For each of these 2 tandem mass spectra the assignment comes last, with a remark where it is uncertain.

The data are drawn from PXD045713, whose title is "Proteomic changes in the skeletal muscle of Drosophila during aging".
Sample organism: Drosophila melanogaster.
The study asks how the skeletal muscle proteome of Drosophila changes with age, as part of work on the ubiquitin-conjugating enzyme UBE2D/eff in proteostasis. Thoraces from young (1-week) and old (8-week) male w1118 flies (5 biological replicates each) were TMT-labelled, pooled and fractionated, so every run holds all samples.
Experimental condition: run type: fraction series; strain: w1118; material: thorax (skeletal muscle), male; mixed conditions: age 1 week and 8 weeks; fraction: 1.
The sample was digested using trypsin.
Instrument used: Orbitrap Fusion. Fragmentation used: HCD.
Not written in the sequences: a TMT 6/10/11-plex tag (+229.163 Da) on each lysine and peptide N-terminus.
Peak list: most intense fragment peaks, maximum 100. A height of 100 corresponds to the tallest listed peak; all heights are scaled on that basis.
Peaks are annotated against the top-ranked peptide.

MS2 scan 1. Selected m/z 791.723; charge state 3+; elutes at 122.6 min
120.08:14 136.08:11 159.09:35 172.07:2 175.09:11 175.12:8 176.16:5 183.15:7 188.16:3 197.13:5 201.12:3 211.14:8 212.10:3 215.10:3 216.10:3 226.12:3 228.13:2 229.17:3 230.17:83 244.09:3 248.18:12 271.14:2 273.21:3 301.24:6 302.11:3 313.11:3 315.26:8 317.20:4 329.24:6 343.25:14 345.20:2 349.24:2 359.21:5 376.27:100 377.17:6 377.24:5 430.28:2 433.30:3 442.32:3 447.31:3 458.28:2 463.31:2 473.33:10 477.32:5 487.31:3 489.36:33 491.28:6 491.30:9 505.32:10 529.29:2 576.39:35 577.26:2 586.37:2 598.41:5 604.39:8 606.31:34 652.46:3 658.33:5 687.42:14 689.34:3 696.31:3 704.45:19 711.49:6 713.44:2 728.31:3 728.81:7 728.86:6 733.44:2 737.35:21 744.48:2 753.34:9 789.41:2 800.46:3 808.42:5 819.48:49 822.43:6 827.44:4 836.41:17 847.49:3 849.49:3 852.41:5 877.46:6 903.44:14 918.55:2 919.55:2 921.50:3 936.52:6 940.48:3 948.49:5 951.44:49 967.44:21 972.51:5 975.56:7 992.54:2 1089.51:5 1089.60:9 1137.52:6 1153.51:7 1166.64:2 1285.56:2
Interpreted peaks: 120.08 [F immonium] | 159.09 [W immonium] | 172.07 [int NG] | 201.12 [int SL] | 215.10 [int VD] | 216.10 [int QS] | 230.17 [whole tag] | 244.09 [int DQ] | 271.14 [int NGV] | 302.11 [int DW] | 349.24 [a1] | 376.27 [y1] | 377.24 [b1] | 489.36 [y2] | 491.28 [b2] | 576.39 [y3] | 606.31 [b3] | 687.42 [y4-NH3] | 689.34 [b4-CH4SO] | 704.45 [y4] | 753.34 [b4] | 819.48 [y5] | 852.41 [b5] | 903.44 [b6-CH4SO] | 918.55 [y6] | 919.55 [y6 iso1] | 967.44 [b6] | 975.56 [y7] | 1089.51 [b7-CH4SO] | 1089.60 [y8] | 1153.51 [b7]
Proposed peptide: FNDM[+15.9949]VDWMNGVDQSLK (likely, 70%); else FNDMVDWM[+15.9949]NGVDQSLK (long shot, 30%)
The site of the modification is ambiguous.

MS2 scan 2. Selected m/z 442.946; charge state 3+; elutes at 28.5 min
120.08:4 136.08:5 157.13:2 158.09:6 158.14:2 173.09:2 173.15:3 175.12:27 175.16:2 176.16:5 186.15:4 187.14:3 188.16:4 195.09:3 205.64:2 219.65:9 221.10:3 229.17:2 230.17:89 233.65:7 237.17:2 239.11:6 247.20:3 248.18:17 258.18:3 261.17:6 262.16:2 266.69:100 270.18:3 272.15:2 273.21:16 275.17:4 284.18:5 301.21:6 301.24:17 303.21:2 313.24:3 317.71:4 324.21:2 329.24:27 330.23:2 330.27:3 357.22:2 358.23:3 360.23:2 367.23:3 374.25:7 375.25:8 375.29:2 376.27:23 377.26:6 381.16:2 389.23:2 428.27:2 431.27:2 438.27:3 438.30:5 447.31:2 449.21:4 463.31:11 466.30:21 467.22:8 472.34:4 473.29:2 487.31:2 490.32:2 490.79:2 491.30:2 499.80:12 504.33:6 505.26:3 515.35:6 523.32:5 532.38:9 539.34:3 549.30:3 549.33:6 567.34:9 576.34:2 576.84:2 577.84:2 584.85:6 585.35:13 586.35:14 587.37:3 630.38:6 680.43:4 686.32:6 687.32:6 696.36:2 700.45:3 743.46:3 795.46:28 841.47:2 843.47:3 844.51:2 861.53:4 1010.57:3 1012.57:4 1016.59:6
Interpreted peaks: 158.09 [y1-NH3] | 175.12 [y1] | 230.17 [whole tag] | 233.65 [b2++] | 258.18 [y2-NH3++] | 266.69 [y2++] | 301.24 [a1] | 329.24 [b1] | 389.23 [b5-H2O++] | 431.27 [y5++] | 438.30 [a2] | 466.30 [b2] | 467.22 [int HISE] | 490.79 [y6-H2O++] | 499.80 [y6++] | 515.35 [y2-NH3] | 532.38 [y2] | 795.46 [b5] | 844.51 [y5-NH3] | 861.53 [y5]
Proposed peptide: VHISEKR (likely, 80%); else other (long shot, 20%)